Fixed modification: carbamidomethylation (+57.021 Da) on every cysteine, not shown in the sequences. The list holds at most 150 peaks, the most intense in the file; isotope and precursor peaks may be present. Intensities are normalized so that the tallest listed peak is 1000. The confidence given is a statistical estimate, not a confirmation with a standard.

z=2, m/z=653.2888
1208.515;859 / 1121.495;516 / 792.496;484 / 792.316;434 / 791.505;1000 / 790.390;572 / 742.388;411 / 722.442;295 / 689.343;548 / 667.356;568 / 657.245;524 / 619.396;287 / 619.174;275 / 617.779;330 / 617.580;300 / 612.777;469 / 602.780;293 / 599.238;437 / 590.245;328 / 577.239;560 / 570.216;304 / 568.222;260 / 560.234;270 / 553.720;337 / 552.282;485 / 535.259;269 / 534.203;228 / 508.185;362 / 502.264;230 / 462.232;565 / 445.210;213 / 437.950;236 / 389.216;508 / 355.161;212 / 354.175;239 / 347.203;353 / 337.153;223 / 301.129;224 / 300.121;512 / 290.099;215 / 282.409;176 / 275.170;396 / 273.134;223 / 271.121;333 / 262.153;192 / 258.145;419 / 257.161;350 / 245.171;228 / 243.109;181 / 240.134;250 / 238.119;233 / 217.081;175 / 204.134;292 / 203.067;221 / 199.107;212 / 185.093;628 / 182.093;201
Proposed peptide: PSDSETHYNQK - confident, 99%
Mods: none
Molecular formula: C54H80N16O22
Monoisotopic mass: 1304.5633 Da
Precursor error: -0.2 ppm
Backbone bonds with an ion: 8 of 10
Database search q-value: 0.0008
Observed mass: 1304.563 Da
Specificity: one end was not made by the enzyme
Fragment assignments: y2 = 275.17 | y3 = 389.22 | y4 = 552.28 | y5 = 689.34 | y6 = 790.39 | y9 = 1121.50 | y10 = 1208.52 | b2 = 185.09 | b3 = 300.12 | y2-H2O = 257.16 | y2-NH3 = 258.15 | y4-NH3 = 535.26 | b6-H2O = 599.24 | internal-SDS = 290.10

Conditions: The peptides come from proteins digested with trypsin. The instrument in this experiment was Q Exactive; ions were fragmented by HCD.